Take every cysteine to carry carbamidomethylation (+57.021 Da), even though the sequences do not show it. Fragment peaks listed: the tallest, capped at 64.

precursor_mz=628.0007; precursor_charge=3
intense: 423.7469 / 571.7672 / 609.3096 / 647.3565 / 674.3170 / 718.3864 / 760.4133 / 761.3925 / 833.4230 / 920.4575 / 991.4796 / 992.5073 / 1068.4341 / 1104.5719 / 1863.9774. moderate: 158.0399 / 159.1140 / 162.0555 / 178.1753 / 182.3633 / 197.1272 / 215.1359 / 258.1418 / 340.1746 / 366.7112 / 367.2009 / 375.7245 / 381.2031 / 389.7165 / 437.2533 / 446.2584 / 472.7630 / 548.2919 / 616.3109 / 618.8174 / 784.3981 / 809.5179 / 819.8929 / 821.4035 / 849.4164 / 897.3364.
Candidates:
1. QLKDHGVIASDAVAQAMK, strong, 90%
Error: +1.3 ppm
Matched intensity: 55%
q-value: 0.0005
From protein: Protein-L-isoaspartate(D-aspartate) O-methyltransferase (Pcmt, Q27869)
Taxon: Drosophila melanogaster
Neutral mass: 1880.980 Da
Order not shown by the fragments: Q1-G6, A14-K18
Assigned peaks: y_5 (548.2919), y_6 (647.3565), y_7 (718.3864), y_8 (833.4230), y_9 (920.4575), y_10 (991.4796), y_11 (1104.5719), b_6++ (340.1746), b_7++ (389.7165), b_8++ (446.2584), b_7-H2O (760.4133), b_7-NH3 (761.3925), b_7-NH3++ (381.2031), b_8-H2O++ (437.2533), b_9-H2O++ (472.7630), b_12-H2O++ (609.3096)

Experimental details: The biological material was derived from Drosophila melanogaster. Proteins were subjected to digestion with trypsin. What were the spectra measured on? Orbitrap Fusion Lumos.